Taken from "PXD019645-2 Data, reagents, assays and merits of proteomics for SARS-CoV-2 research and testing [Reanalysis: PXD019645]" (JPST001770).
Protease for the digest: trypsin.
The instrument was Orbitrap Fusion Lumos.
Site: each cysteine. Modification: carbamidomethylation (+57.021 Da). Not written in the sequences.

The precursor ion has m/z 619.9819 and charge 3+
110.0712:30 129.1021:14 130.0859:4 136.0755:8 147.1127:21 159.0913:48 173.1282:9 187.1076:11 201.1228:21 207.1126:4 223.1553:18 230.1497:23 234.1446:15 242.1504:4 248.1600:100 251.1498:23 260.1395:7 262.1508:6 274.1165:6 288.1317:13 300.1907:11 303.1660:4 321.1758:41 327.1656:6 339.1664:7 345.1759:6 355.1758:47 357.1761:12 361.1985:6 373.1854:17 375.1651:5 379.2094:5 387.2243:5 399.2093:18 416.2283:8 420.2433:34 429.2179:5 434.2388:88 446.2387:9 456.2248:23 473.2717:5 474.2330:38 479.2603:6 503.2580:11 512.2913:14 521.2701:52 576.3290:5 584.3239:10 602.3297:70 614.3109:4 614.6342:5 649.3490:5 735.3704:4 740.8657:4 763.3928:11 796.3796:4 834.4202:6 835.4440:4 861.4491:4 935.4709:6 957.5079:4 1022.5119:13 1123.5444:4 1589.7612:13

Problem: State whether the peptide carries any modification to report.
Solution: No, there is none to report.

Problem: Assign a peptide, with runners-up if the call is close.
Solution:
  HLQLNETSTANHIHSR (confident, 99%)

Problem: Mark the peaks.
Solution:
* 110.0712 = imm H
* 223.1553 = a2
* 251.1498 = b2
* 262.1508 = y2
* 361.1985 = b3-H2O
* 379.2094 = b3
* 399.2093 = y3
* 512.2913 = y4
* 614.3109 = p-NH3+++
* 649.3490 = y5
* 735.3704 = b6
* 763.3928 = y6
* 834.4202 = y7
* 935.4709 = y8
* 1022.5119 = y9
* 1123.5444 = y10
* 1589.7612 = y14-H2O

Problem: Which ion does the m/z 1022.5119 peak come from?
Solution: m/z: 1022.5119 | Ion: y9 | Description: the last 9 residues (STANHIHSR), charge 1+